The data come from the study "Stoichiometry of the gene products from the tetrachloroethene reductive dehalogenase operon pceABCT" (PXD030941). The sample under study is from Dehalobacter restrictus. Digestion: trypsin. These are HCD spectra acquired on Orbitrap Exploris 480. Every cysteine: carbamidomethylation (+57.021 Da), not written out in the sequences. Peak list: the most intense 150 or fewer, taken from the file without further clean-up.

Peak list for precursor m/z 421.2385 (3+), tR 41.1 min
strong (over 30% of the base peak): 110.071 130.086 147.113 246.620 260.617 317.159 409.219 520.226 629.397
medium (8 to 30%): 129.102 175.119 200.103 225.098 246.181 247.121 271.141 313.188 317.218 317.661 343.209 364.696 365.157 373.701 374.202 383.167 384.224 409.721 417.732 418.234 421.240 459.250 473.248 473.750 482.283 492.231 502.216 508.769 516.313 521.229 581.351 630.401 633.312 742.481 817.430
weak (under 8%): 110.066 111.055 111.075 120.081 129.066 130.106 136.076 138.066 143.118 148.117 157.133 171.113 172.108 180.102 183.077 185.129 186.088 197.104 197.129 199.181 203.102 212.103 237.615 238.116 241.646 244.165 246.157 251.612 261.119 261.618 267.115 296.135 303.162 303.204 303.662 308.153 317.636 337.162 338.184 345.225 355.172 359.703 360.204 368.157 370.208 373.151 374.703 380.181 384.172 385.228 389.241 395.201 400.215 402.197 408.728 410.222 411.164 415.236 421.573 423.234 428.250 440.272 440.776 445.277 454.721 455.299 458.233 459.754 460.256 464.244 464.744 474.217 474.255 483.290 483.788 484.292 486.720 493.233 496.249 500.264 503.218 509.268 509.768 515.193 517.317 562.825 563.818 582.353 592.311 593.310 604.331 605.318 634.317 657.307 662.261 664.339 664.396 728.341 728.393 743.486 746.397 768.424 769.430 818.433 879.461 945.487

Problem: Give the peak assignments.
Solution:
y1 +K 147.11
y2 +V 246.18
y3 +A 317.22
y4 +Q 445.28
y5 +A 516.31
y6 +L 629.40
y7 +L 742.48
y8(2+) +H 440.27
y11(2+) +SAS 562.83
b2 +HS 225.10
b3 +A 296.14
b4 +S 383.17
b5 +H 520.23
b5(2+) 260.62
b6 +L 633.31
b6(2+) 317.16
b7 +L 746.40
b7(2+) 373.70
b8 +A 817.43
b8(2+) 409.22
b9 +Q 945.49
b9(2+) 473.25
b10(2+) +A 508.77
y1-H2O 129.10
y1-NH3 130.09
y4-NH3 428.25
b4-H2O 365.16
b5-H2O 502.22
b5-H2O(2+) 251.61
b6-H2O(2+) 308.15
b7-H2O(2+) 364.70
b8-H2O(2+) 400.22
b9-H2O(2+) 464.24
a2 197.10
a4 355.17
a5 492.23
a6 605.32
p-H2O(3+) 415.24
p(3+) 421.24
int. AV-CO 143.12
int. LA-CO 157.13
int. AV 171.11
int. AQ-CO 172.11
int. LA 185.13
int. AQ 200.10
int. AQA 271.14
int. LAQ 313.19
int. SHL 338.18
int. AQAV 370.21
int. LAQA 384.22
imm. H 110.07
imm. H iso1 111.08
y1-H2O iso1 130.11
y1 iso1 148.12
b5(2+) iso1 261.12
b5(2+) iso2 261.62
b6(2+) iso1 317.66
b7(2+) iso1 374.20
b7(2+) iso2 374.70
b4 iso1 384.17
int. LAQA iso1 385.23
b8(2+) iso1 409.72
b8(2+) iso2 410.22
p(3+) iso1 421.57
y8(2+) iso1 440.78
b9-H2O(2+) iso1 464.74
b9(2+) iso1 473.75
b9(2+) iso2 474.26
a5 iso1 493.23
b5-H2O iso1 503.22
b10(2+) iso1 509.27
b10(2+) iso2 509.77
y5 iso1 517.32
b5 iso1 521.23
y6 iso1 630.40
b6 iso1 634.32
y7 iso1 743.49
b8 iso1 818.43

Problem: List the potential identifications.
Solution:
1. HSASHLLAQAVK - 0.99

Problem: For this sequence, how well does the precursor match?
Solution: m/z calculated: 421.2386. Resulting error: -0.2 ppm.